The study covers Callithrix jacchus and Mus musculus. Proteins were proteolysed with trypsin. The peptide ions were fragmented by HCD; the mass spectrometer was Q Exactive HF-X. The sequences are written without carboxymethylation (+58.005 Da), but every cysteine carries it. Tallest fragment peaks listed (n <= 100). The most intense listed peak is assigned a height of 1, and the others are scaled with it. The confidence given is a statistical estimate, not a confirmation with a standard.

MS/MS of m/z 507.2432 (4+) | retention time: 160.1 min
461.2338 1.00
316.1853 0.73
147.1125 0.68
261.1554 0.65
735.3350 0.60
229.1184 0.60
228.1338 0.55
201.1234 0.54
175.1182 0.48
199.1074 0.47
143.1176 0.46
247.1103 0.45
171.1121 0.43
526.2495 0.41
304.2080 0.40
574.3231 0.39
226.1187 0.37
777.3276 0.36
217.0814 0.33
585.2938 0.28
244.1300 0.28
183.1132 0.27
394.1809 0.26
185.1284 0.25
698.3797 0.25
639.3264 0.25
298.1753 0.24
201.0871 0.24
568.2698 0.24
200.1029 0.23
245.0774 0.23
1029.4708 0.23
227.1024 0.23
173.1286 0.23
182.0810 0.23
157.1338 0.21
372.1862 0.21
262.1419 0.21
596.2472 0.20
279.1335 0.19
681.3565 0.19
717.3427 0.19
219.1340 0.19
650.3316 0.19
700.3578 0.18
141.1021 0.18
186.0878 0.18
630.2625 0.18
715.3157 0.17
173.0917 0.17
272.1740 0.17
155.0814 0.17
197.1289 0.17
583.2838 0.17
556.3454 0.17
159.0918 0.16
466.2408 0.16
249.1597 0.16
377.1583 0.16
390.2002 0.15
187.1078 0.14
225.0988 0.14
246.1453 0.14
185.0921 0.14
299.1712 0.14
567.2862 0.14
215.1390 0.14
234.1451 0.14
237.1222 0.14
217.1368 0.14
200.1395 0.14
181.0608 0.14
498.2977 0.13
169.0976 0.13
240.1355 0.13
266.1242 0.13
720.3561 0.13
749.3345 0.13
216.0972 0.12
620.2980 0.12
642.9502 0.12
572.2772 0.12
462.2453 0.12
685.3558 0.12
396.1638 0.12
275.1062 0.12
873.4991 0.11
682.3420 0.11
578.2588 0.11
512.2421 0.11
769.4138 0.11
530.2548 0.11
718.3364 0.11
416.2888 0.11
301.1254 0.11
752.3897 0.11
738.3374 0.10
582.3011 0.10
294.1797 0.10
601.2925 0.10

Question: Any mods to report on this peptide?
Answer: No, there is none to report.

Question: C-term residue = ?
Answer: K (lysine).

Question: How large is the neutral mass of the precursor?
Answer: From (m/z − 1.00728) × 4 we get 2024.944 Da.

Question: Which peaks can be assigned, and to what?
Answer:
* 461.2338 = y4
* 147.1125 = y1
* 261.1554 = y2
* 735.3350 = y6
* 574.3231 = y5
* 244.1300 = y2-NH3
* 1029.4708 = b9
* 372.1862 = y3-H2O
* 700.3578 = b6
* 390.2002 = y3
* 682.3420 = b6-H2O

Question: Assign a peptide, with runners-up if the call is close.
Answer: KVDKNDEAEYVCIAENK
Confidence in the match: confident

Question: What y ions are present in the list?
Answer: y1, y2, y3, y4, y5 and y6.

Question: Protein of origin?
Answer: Neural cell adhesion molecule 1 (NCAM1, A0A2R8PJF0, Callithrix jacchus), residues 273 to 289.

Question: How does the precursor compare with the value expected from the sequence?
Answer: The theoretical m/z is 507.2413, which gives an error of +3.7 ppm.